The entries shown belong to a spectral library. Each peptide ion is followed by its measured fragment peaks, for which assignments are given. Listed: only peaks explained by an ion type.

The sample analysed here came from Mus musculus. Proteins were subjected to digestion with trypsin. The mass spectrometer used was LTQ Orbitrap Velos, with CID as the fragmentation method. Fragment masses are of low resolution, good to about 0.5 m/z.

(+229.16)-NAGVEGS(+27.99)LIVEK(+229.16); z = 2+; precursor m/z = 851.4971
<344.3, 32.2> <b1>
<376.2, 55.5> <y1>
<415.2, 22.9> <b2>
<472.3, 40.3> <b3>
<505.3, 45.5> <y2>
<571.3, 44.2> <b4>
<604.4, 60.0> <y3>
<700.4, 77.7> <b5>
<717.5, 22.9> <y4>
<757.4, 27.9> <b6>
<842.7, 100.0> <prec-H2O 2+>
<985.3, 46.4> <b8>
<1002.6, 92.0> <y7>
<1003.7, 28.3> <y7 13C>
<1098.5, 76.8> <b9>
<1131.6, 77.6> <y8>
<1132.6, 24.9> <y8 13C>
<1197.6, 60.4> <b10>
<1198.6, 22.9> <b10 13C>
<1230.6, 28.6> <y9>
<1287.7, 55.1> <y10>
<1326.6, 50.0> <b11>
<1358.7, 30.8> <y11>
Confidence in the match: 0.90

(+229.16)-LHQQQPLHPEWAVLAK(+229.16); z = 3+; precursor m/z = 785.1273
<376.2, 15.8> <y1>
<432.8, 19.5> <b5 2+>
<447.3, 23.6> <y2>
<481.3, 8.9> <b6 2+>
<497.3, 20.2> <y11 3+>
<537.8, 11.1> <b7 2+>
<560.4, 33.6> <y3>
<606.4, 56.2> <b8 2+>
<640.5, 11.9> <y9 2+>
<659.5, 23.7> <y4>
<719.5, 25.7> <b10 2+ or b4-NH3>
<730.5, 19.0> <y5>
<731.3, 6.3> <y5 13C>
<736.5, 9.2> <b4 or y11-H2O 2+>
<745.5, 12.5> <y11 2+>
<812.4, 16.8> <b11 2+>
<848.0, 44.7> <b12 2+>
<864.5, 30.4> <b5>
<865.5, 14.1> <b5 13C>
<897.5, 54.4> <b13 2+>
<916.6, 26.3> <y6>
<954.2, 30.7> <b14 2+>
<989.4, 8.6> <b15 2+>
<1006.1, 15.3> <y15 2+>
<1074.6, 40.6> <b7>
<1075.5, 10.5> <b7 13C>
<1142.6, 100.0> <y8>
<1143.6, 26.2> <y8 13C>
<1211.7, 40.4> <b8>
<1212.7, 11.1> <b8 13C>
Confidence in the match: 0.99

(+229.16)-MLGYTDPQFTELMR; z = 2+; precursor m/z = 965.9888
<361.2, 6.3> <b1>
<362.2, 1.4> <b1 13C>
<419.3, 1.6> <y3>
<474.3, 6.3> <b2>
<531.3, 6.0> <b3>
<532.3, 2.5> <b3 13C>
<666.4, 2.7> <a4>
<694.4, 7.1> <b4>
<695.3, 3.6> <b4 13C>
<795.4, 3.4> <b5>
<796.4, 4.7> <y6>
<797.3, 1.9> <y6 13C>
<892.4, 2.6> <b6-H2O>
<910.4, 93.7> <b6>
<1021.5, 100.0> <y8>
<1135.6, 2.0> <b8>
<1136.5, 3.8> <y9>
<1237.5, 3.1> <y10>
<1457.6, 3.3> <y12>
Confidence in the match: 0.99